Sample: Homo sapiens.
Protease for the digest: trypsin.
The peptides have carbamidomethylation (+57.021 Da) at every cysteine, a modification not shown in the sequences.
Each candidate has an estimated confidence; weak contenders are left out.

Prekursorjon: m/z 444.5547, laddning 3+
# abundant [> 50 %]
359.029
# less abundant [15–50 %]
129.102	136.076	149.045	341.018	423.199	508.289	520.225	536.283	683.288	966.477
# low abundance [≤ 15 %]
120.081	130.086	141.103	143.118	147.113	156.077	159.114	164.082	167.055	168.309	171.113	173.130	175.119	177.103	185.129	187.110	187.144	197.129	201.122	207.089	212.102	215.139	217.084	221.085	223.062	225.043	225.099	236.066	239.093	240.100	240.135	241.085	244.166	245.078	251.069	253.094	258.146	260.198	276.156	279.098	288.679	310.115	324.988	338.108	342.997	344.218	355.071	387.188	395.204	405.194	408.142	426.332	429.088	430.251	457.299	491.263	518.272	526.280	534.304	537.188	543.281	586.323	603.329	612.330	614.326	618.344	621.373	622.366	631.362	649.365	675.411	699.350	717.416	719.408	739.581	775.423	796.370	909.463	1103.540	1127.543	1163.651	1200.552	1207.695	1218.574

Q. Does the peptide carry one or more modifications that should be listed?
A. Yes, namely deamidation on N2.

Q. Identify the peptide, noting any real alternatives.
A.
1. IN[Deamidated]HGILYDEEK | highly likely, 95%

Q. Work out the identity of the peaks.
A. y1-H2O+ = 129.102, y1-NH3+ = 130.086, imm Y = 136.076, y1+ = 147.113, a2+ = 201.122, b4++ = 212.102, y2-H2O+ = 258.146, y2+ = 276.156, internal-N[Deamidated]HG = 310.115, y3-H2O+ = 387.188, a4+ = 395.204, y3+ = 405.194, internal-YDE = 408.142, b4+ = 423.199, a5+ = 508.289, b5-H2O+ = 518.272, y4+ = 520.225, b5+ = 536.283, a6+ = 621.373, b6-H2O+ = 631.362, b6+ = 649.365, y5+ = 683.288, y6+ = 796.370, y7+ = 909.463, y8+ = 966.477, y9+ = 1103.540, y10-H2O+ = 1200.552, y10+ = 1218.574

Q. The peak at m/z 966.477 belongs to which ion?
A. The peak at m/z 966.477 belongs to y8+, i.e. the last 8 residues (GILYDEEK), charge 1+.

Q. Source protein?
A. Complement factor H-related protein 1 (CFHR1, Q03591), residues 28 to 38 (other genes whose proteins hold it: 1).

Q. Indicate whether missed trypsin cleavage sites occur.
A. None were missed.